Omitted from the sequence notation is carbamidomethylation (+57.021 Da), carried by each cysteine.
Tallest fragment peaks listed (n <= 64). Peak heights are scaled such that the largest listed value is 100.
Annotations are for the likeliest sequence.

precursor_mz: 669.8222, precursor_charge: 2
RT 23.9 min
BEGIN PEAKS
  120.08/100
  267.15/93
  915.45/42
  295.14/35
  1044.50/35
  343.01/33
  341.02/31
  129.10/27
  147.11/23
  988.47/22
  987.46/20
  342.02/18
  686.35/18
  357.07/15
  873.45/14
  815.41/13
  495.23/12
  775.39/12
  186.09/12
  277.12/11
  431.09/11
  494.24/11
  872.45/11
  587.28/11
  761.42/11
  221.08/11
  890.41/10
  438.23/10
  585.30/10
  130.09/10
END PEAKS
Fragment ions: imm. F (120.08); y1-H2O (129.10); y1-NH3 (130.09); y1 (147.11); a2 (267.15); int(FE) (277.12); b2 (295.14); y3 (438.23); y4 (585.30); y9-H2O^2 (587.28); y5 (686.35); y7 (915.45); y8 (1044.50)
Potential peptides:
  FFETQTFYQK	0.99
Modified residues: none
Calculated mass: 1337.6292 Da
Mass error: +0.5 ppm
Matched intensity: 62%
Cleavages seen: 6 of 9
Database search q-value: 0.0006
Stretches of unproven order: T4-Q5, Y8-Q9
Probable second peptide in the scan: KEGTVNSVGM(ox)PDAWANWK, charge 3, m/z 669.32; its peaks: y6 (775.39); b9 (872.45); y7 (890.41); y8 (987.46)

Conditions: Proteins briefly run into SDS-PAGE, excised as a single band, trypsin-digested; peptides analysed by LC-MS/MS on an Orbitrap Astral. Recorded for this sample: material: biological traces on historical clothing; extract: SDS-PAGE single band, trypsin digest. The peptides result from digestion with trypsin. Spectrometer: Orbitrap Astral.